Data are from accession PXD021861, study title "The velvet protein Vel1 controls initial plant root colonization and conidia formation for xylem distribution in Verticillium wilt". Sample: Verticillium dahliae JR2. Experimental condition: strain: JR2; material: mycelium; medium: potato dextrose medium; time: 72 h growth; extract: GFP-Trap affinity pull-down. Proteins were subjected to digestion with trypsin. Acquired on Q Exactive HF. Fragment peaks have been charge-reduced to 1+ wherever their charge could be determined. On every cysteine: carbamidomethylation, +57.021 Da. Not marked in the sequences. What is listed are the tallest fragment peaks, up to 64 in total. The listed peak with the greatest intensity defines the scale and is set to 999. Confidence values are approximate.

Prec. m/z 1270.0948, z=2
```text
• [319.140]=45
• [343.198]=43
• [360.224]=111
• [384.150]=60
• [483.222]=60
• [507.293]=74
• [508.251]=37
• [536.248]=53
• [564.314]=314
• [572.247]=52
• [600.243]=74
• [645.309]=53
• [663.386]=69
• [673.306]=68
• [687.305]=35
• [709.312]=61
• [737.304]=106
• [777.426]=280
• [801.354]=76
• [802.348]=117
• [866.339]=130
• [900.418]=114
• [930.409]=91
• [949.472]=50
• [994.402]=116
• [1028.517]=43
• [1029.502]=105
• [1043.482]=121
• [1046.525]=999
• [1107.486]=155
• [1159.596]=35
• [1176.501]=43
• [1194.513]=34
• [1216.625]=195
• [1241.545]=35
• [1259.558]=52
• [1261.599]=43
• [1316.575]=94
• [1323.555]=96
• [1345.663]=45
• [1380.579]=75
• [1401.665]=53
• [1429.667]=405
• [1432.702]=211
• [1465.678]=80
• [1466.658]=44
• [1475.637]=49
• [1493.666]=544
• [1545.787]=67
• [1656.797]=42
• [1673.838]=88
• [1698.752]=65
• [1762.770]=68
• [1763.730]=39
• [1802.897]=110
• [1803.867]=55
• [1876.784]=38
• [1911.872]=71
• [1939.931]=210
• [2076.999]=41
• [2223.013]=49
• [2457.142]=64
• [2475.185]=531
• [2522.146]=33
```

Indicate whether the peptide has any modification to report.
Yes, the peptide bears oxidation on M4.

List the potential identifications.
SVEM[Oxidation]HHEQLSEGLPGDNVGFNVK, 0.99

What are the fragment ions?
- y3, 360.224
- y4, 507.293
- y5, 564.314
- y6, 663.386
- y7, 777.426
- y9, 949.472
- y10, 1046.525
- y11, 1159.596
- y12, 1216.625
- y13, 1345.663
- y14, 1432.702
- y15, 1545.787
- y16, 1673.838
- y17, 1802.897
- y18, 1939.931
- y19, 2076.999
- b5, 600.243
- b6, 737.304
- b7, 866.339
- b8, 994.402
- b9, 1107.486
- b10, 1194.513
- b11, 1323.555
- b12, 1380.579
- b13, 1493.666
- b16, 1762.770
- b17, 1876.784
- y3-NH3, 343.198
- y10-H2O, 1028.517
- y10-NH3, 1029.502
- y16-NH3, 1656.797
- b5-CH4SO, 536.248
- b6-CH4SO, 673.306
- b7-CH4SO, 802.348
- b9-CH4SO, 1043.482
- b10-H2O, 1176.501
- b11-CH4SO, 1259.558
- b12-CH4SO, 1316.575
- b13-CH4SO, 1429.667
- b13-H2O, 1475.637
- b17-NH3²⁺, 930.409
- b18-CH4SO, 1911.872
- a5, 572.247
- a13, 1465.678
- precursor-NH3²⁺, 1261.599
- internal GFN, 319.140
- internal PGDN, 384.150
- internal PGDNV, 483.222
- internal HEQL, 508.251

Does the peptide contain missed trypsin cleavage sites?
It has none.